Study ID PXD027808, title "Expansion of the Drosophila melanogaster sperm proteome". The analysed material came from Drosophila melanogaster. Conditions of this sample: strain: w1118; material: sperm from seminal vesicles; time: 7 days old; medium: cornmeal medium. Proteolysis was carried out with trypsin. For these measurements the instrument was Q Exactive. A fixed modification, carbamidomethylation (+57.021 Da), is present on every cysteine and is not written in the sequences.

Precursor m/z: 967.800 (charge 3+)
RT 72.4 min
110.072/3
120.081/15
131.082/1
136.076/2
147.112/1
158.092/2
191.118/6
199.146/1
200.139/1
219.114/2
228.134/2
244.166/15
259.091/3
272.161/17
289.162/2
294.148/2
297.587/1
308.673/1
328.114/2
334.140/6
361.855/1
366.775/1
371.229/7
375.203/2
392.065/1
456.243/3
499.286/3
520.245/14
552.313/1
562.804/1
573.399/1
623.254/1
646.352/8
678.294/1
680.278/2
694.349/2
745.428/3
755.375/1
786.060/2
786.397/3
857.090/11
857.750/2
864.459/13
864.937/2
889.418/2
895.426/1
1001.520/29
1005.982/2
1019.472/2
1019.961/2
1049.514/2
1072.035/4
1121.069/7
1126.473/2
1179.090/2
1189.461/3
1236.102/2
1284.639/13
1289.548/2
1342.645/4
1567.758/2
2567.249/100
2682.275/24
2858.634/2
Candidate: FADPDDVEERPVTGCLVHGLYIEGGR
Match confidence: 0.90
Theoretical neutral mass: 2900.3763 Da
Share of listed intensity explained: 29%
Cleavages seen: 8 of 25
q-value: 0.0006
Neutral mass: 2900.378 Da
Residues whose order the peaks leave open: F1-A2, V7-V17, G19-L20, Y21-E23, G24-R26
Marked peaks:
* 110.07 = immonium H
* 120.08 = immonium F
* 136.08 = immonium Y
* 158.09 = y1-NH3
* 191.12 = a2
* 219.11 = b2
* 289.16 = y3
* 328.11 = int DPD
* 334.14 = b3
* 694.35 = y6
* 864.46 = y8
* 1001.52 = y9
* 1019.47 = b18^2+
* 1121.07 = y20^2+
* 1236.10 = y22^2+
* 1284.64 = y23^2+